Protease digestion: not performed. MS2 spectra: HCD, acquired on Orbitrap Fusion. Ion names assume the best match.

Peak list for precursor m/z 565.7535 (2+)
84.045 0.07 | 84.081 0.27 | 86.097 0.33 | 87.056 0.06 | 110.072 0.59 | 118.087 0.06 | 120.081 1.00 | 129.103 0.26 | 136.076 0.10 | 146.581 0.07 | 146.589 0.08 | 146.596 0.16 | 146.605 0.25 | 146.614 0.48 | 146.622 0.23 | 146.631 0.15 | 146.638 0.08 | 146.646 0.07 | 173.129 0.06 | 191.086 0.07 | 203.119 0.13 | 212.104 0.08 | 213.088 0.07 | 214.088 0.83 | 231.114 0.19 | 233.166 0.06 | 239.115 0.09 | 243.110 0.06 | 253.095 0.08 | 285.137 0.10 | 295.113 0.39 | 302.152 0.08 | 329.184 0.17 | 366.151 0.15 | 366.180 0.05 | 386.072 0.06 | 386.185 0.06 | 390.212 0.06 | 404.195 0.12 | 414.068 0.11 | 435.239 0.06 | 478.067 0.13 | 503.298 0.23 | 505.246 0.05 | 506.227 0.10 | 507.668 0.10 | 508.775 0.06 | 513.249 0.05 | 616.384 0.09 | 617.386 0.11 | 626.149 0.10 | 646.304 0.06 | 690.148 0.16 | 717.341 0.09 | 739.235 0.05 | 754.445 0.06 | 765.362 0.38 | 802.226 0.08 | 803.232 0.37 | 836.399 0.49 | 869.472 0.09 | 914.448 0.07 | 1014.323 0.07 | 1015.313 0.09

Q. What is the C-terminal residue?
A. Threonine (T)

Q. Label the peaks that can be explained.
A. Imm-H 110.072; Imm-F 120.081; Imm-Y 136.076; b2-CH4SO 231.114; b2 295.113; b3-CH4SO 302.152; b3 366.151; y3-H2O 386.185; y3 404.195; y4 505.246; b8 2+ 506.227; internal PYTHF 646.304; y6 765.362; y7 836.399

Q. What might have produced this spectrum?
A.
1. FM(+15.99)APYTHFT (confident)

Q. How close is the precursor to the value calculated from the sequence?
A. Calculated m/z 565.7524 implies an error of +1.9 ppm.

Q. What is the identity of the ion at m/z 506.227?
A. The peak at m/z 506.227 is the ion b8 2+, which here means the first 8 residues (FMAPYTHF), charge 2+.